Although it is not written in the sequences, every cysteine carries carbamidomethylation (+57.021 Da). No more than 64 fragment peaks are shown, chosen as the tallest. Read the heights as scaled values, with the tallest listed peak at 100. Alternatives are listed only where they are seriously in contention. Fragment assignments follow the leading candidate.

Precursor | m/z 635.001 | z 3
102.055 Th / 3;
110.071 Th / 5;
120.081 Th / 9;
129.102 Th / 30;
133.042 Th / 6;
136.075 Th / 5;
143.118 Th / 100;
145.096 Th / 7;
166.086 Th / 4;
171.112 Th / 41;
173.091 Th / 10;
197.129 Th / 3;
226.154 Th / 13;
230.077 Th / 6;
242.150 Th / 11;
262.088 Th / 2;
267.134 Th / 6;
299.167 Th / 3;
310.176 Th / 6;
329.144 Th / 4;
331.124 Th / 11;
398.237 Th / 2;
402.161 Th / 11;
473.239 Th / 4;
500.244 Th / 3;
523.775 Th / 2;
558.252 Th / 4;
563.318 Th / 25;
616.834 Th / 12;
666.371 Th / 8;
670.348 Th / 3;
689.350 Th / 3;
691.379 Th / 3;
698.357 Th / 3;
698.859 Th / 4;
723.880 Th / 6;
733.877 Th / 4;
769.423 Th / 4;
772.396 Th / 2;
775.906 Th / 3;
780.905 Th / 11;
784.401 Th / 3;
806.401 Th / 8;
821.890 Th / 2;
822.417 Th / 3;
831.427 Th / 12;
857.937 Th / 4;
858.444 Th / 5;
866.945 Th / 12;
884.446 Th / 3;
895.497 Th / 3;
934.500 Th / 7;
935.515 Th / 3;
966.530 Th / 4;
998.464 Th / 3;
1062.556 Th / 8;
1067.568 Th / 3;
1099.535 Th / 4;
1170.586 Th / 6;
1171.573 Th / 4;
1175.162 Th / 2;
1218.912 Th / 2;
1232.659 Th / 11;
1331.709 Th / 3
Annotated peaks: y1 166.09; y2 267.13; y5 563.32; y7 691.38; y8 806.40; y9 934.50; y10 1062.56; y12 1232.66; y12++ 616.83; y13++ 666.37; y14++ 723.88; y15++ 780.91; y16++ 831.43; y17++ 866.95; b2 171.11; b3 242.15; y15-NH3++ 772.40; y16-H2O++ 822.42; y17-H2O++ 857.94; a2 143.12; int. AT-CO 145.10; int. AT 173.09; int. PK 226.15; int. ND 230.08; int. NDV 329.14; int. TND 331.12; int. VGIQ 398.24; int. ATND 402.16; imm F 120.08; y17-H2O++ isotope 858.44
Assignment: GIATNDVGIQKDGAPKATF (0.99)
PTMs: none | Formula: C83H135N23O28 | Calculated monoisotopic mass: 1901.9847 Da | Bonds covered: 13 of 18 | Protein's organism: Homo sapiens | Neutral mass: 1901.981 Da | Residues the ladder does not order: G1-I2, G8-I9, G13-A14, P15-A17

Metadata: Origin (species): Homo sapiens. Fragmentation technique: HCD.